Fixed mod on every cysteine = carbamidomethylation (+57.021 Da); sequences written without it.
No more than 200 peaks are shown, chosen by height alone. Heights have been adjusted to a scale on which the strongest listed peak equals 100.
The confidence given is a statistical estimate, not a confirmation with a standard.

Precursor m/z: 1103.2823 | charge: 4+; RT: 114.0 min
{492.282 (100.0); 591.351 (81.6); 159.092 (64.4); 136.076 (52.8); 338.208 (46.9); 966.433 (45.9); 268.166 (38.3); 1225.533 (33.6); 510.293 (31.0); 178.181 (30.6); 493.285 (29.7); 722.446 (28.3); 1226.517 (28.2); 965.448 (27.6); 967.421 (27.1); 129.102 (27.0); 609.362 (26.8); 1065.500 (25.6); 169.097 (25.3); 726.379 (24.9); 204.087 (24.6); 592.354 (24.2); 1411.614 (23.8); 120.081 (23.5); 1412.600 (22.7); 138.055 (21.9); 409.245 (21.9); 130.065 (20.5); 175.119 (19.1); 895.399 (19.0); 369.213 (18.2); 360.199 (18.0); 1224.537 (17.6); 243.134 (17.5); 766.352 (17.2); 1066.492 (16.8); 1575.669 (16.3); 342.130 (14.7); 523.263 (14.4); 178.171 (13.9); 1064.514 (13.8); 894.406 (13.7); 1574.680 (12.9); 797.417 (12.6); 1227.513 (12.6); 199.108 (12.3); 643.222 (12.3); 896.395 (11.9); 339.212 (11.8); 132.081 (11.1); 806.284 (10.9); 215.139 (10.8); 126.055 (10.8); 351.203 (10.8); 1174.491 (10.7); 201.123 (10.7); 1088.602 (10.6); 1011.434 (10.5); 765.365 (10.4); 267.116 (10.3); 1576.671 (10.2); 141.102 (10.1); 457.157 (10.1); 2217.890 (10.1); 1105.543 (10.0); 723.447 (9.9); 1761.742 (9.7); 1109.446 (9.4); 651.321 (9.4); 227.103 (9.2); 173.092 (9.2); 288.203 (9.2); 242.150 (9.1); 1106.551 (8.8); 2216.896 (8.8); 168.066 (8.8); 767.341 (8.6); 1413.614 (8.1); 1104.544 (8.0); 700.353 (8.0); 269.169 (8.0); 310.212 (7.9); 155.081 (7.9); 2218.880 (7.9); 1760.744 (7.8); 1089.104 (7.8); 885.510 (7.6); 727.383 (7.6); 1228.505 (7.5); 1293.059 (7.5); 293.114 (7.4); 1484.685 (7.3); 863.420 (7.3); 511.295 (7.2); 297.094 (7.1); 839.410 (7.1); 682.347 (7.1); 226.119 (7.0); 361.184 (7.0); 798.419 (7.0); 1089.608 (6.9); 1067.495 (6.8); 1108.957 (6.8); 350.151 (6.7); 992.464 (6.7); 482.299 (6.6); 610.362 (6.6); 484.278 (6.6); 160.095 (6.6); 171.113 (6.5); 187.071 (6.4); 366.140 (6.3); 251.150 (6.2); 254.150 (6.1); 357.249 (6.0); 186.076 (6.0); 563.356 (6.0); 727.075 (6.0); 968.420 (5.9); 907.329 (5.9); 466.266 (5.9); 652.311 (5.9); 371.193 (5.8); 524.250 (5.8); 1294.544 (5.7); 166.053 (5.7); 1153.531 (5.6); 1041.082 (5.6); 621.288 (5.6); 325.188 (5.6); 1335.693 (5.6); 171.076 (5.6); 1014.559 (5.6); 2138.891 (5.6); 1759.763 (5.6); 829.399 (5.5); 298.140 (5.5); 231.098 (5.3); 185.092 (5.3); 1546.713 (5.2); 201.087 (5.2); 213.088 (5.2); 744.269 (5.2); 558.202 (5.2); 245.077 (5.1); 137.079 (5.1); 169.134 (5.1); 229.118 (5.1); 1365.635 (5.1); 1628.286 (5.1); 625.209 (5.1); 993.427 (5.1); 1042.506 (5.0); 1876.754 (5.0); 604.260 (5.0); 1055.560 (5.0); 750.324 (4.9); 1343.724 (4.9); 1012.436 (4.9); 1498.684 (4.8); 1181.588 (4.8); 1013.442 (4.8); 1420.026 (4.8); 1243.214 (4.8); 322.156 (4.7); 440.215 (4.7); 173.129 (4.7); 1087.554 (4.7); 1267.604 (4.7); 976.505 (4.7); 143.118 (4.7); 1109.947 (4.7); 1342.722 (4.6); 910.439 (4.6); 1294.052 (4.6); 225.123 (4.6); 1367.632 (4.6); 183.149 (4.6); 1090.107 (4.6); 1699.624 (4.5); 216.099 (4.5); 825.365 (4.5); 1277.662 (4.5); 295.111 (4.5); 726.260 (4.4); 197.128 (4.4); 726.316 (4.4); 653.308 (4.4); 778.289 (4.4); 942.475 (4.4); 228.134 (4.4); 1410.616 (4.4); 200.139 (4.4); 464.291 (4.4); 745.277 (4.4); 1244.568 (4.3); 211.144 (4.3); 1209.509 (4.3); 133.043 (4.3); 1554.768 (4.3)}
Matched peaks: b5-H2O 492.28, b6-H2O 591.35, immonium W 159.09, immonium Y 136.08, b3 338.21, internal-PAV 268.17, b5 510.29, b5-H2O M+1 493.29, b7 722.45, y8 965.45, b6 609.36, b6-H2O M+1 592.35, b4 409.25, y1 175.12, internal-PAVT 369.21, y3 360.20, y10 1224.54, internal-PED 342.13, y4 523.26, y9 1064.51, y7 894.41, internal-PEDDGE 643.22, b3 M+1 339.21, y6 765.37, internal-PEDD 457.16, b7 M+1 723.45, y5 651.32, internal-PAV M+1 269.17, a3 310.21, b8 885.51, b5 M+1 511.30, a5 482.30, b6 M+1 610.36, internal-ELQL 484.28, immonium W M+1 160.10, internal-PAVTP 466.27, internal-ELQ 371.19, y9-NH3 2+ 524.25, b9 1014.56, y14 1759.76, immonium Y M+1 137.08, y10-NH3 2+ 604.26, b2 225.12, a2 197.13, y11 1410.62, immonium C(cam) 133.04
Best hit: [Gln->pyro-Glu]-QILATVIYESELQLELPAVTPEDDGEYWCVAENQYGQR (90%)
Modifications: cyclisation to pyroglutamate on the N-terminus; Precursor error: +7.1 ppm; Share of listed intensity explained: 39%; Protein: Myelin associated glycoprotein (MAG, A0AAA9TU91); Residues: 364-401; Order taken from the database: Q1-I2, S10-D24, G25-Y27, G36-Q37

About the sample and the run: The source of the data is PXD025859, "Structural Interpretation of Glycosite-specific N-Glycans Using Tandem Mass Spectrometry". Experimental condition: organism: Mus musculus; material: brain; treatment: sialidase. The peptides result from digestion with trypsin. Which instrument and fragmentation? Orbitrap Fusion Lumos and HCD.